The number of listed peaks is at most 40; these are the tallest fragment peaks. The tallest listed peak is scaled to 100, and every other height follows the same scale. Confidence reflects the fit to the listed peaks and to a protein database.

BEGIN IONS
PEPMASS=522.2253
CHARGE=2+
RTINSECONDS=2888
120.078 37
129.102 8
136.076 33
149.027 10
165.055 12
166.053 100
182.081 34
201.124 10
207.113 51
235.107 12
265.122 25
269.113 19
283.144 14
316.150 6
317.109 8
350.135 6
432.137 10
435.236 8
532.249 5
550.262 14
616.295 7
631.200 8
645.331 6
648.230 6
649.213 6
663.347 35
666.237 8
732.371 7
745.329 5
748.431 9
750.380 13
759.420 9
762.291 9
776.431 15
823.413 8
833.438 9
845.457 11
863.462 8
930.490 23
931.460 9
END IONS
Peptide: SFDNSDLVM[+15.9949] - confident, 99%
Elemental formula: C43H66N10O18S; Precursor error: +8.0 ppm; Share of listed intensity explained: 41%; Bonds covered: 5 of 8; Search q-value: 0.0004; Order not shown by the fragments: S1-F2, N4-D6
Interpreted peaks:
166.053 → y1
265.122 → y2
235.107 → b2
350.135 → b3
666.237 → b6
201.124 → y2-CH4SO
648.230 → b6-H2O
649.213 → b6-NH3
762.291 → b7-NH3
207.113 → a2
316.150 → internal SDL
317.109 → internal DNS
432.137 → internal DNSD

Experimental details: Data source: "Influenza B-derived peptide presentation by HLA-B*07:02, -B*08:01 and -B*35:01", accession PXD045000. This sample is of Homo sapiens origin. The sample: strain: C1R.B*35:01; material: B-lymphoblastoid cells; genotype: transfected with HLA-B*35:01; treatment: uninfected; extract: HLA class I peptides immunopurified with W6/32 antibody; fraction: pool 9. Enzyme: none (no digestion step). Data acquired on Q Exactive.